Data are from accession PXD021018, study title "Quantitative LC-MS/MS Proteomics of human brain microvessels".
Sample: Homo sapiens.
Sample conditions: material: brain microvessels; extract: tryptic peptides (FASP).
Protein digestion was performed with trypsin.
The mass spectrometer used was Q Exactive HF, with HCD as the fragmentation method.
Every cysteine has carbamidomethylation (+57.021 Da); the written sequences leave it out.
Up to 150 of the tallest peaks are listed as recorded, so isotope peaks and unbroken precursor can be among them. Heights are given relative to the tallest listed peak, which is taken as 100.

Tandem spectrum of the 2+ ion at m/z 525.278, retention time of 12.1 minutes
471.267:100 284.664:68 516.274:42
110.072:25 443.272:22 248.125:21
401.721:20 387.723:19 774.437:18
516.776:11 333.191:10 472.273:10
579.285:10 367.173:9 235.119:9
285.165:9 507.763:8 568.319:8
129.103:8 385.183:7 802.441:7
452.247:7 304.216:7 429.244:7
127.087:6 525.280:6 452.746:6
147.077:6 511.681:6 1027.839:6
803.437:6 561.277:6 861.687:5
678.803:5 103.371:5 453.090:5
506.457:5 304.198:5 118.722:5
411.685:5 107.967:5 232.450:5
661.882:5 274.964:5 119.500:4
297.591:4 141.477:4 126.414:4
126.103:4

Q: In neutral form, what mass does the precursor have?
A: Mass (neutral) 1048.541 Da, computed as (m/z − 1.00728) × 2.

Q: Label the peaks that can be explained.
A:
- immonium H, 110.072
- y1, 147.077
- PH internal, 235.119
- y2, 248.125
- b6^2+, 284.664
- b6^2+ iso1, 285.165
- b7^2+, 333.191
- y3-18, 367.173
- y3, 385.183
- b8^2+, 401.721
- a5, 443.272
- b9^2+, 452.247
- b9^2+ iso1, 452.746
- b5, 471.267
- b5 iso1, 472.273
- precursor-18^2+, 516.274
- precursor-18^2+ iso1, 516.776
- precursor^2+, 525.280
- y5-18, 561.277
- b6, 568.319
- y5, 579.285
- a8, 774.437
- b8, 802.441

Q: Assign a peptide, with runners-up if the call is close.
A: RGGSLPPHTQ
Estimated confidence: 0.98

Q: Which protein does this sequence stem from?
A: Basement membrane-specific heparan sulfate proteoglycan core protein (HSPG2, P98160), residues 2087 to 2096.

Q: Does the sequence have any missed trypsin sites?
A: 1, on the C-terminal side of R1.